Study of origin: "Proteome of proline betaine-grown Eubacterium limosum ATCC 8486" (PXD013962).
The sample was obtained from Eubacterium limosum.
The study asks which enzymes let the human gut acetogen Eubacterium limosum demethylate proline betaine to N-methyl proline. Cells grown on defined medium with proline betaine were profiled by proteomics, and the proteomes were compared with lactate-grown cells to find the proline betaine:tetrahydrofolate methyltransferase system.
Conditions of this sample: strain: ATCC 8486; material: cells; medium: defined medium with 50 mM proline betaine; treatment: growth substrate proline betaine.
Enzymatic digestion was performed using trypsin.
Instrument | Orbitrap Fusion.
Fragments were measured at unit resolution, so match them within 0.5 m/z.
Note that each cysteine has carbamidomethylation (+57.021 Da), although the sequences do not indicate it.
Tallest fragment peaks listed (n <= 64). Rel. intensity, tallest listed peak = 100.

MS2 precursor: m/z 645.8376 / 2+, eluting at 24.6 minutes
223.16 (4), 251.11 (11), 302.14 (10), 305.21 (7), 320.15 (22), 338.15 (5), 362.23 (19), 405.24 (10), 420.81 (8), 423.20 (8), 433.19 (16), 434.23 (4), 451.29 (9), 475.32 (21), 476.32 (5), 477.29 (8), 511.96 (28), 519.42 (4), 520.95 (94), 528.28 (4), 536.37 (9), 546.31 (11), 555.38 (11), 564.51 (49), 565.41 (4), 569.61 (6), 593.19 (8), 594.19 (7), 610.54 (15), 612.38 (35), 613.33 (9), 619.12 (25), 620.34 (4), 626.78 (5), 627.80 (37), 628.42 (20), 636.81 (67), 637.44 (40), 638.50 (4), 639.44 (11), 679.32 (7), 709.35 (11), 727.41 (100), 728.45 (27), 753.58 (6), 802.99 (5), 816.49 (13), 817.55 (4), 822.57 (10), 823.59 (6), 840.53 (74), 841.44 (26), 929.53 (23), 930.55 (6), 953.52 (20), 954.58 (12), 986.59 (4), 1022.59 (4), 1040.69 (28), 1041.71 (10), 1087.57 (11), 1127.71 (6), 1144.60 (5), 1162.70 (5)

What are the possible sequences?
YSSLIDHLGTGK - 99%

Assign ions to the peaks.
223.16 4 a2
251.11 11 b2
302.14 10 n/a
305.21 7 y3
320.15 22 b3-H2O
338.15 5 b3
362.23 19 y4
405.24 10 n/a
420.81 8 y8 2+
423.20 8 a4
433.19 16 b4-H2O
434.23 4 n/a
451.29 9 b4
475.32 21 y5
476.32 5 y5 13C
477.29 8 y9 2+
511.96 28 y10-H2O 2+
519.42 4 n/a
520.95 94 y10 2+
528.28 4 n/a
536.37 9 a5
546.31 11 b5-H2O
555.38 11 y11-H2O 2+
564.51 49 y11 2+
565.41 4 n/a
569.61 6 n/a
593.19 8 n/a
594.19 7 n/a
610.54 15 n/a
612.38 35 y6
613.33 9 y6 13C
619.12 25 n/a
620.34 4 n/a
626.78 5 n/a
627.80 37 n/a
628.42 20 n/a
636.81 67 precursor-H2O 2+
637.44 40 n/a
638.50 4 n/a
639.44 11 n/a
679.32 7 b6
709.35 11 n/a
727.41 100 y7
728.45 27 y7 13C
753.58 6 n/a
802.99 5 n/a
816.49 13 b7
817.55 4 b7 13C
822.57 10 y8-H2O
823.59 6 y8-H2O 13C
840.53 74 y8
841.44 26 y8 13C
929.53 23 b8
930.55 6 b8 13C
953.52 20 y9
954.58 12 y9 13C
986.59 4 b9
1022.59 4 y10-H2O
1040.69 28 y10
1041.71 10 y10 13C
1087.57 11 b10
1127.71 6 y11
1144.60 5 b11
1162.70 5 n/a